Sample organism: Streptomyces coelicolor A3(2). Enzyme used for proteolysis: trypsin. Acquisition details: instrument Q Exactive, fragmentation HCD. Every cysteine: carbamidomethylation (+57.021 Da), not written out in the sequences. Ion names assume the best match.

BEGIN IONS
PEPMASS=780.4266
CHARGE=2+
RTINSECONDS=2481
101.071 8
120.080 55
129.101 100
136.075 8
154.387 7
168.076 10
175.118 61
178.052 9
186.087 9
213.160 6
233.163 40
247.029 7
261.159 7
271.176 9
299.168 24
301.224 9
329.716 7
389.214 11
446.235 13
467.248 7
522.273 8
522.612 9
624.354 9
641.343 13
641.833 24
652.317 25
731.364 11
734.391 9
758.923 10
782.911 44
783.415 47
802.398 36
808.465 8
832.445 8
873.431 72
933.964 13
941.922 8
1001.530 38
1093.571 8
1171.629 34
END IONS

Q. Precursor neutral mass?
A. Multiplying (m/z − 1.00728) by 2 gives a neutral mass of 1558.839 Da.

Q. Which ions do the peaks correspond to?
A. 175.118 -> y1, 731.364 -> y6, 802.398 -> y7, 873.431 -> y8, 1001.530 -> y9, 261.159 -> b2, 389.214 -> b3, 446.235 -> b4, 1171.629 -> b11, 641.343 -> y12-H2O 2+, 641.833 -> y12-NH3 2+, 233.163 -> a2, 186.087 -> int. QG, 271.176 -> int. KAA, 299.168 -> int. IQG, 101.071 -> imm. Q, 120.080 -> imm. F

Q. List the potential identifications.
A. FIQGLKAANVEVDR (confident)

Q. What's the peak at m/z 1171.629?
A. That's b11 at m/z 1171.629, in other words the first 11 residues (FIQGLKAANVE), charge 1+.

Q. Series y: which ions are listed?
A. y1, y6, y7, y8 and y9.

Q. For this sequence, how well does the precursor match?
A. Theoretical m/z 780.4306; mass error -5.2 ppm.